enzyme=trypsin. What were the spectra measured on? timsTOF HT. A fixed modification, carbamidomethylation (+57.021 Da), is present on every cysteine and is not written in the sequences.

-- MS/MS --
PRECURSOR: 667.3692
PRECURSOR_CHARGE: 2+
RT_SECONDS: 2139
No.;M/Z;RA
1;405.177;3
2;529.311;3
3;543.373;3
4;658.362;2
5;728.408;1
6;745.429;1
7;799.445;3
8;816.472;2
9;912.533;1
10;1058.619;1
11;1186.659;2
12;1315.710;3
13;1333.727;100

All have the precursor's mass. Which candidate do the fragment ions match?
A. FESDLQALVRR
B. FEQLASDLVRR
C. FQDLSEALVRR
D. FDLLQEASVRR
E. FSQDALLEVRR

Choice B (FEQLASDLVRR).

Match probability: 0.99
Assignments: 1333.727 is p; 405.177 is b3; 529.311 is y9++; 799.445 is y7-NH3; 543.373 is y4; 816.472 is y7; 658.362 is p-H2O++; 1186.659 is y10; 745.429 is y6; 912.533 is y8-NH3; 728.408 is y6-NH3